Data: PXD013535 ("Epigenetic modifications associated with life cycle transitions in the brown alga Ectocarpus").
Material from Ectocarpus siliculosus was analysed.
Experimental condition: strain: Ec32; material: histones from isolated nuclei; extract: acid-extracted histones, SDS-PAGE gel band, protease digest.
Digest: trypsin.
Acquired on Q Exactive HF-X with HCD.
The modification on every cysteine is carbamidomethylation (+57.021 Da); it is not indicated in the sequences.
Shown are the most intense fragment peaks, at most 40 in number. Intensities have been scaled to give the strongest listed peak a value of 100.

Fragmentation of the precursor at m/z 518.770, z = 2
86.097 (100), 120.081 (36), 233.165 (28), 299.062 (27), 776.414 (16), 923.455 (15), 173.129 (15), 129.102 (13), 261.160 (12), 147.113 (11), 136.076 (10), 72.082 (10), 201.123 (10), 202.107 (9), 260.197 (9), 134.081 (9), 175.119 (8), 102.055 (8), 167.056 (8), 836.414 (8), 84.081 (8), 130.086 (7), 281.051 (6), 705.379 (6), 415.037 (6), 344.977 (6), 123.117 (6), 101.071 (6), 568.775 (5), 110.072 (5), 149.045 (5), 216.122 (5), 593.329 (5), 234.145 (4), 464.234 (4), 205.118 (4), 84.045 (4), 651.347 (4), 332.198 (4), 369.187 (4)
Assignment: ISDQFADLK
P(correct): 99%
Intensity explained: 53%; Protein's organism: Ectocarpus siliculosus
Peak identities:
* 86.097 = imm. L/I
* 120.081 = imm. F
* 923.455 = y8
* 173.129 = a2
* 129.102 = y1-18
* 147.113 = y1
* 201.123 = b2
* 260.197 = y2
* 836.414 = y7
* 84.081 = imm. K-17
* 130.086 = y1-17
* 101.071 = imm. Q
* 593.329 = y5
* 84.045 = imm. Q-17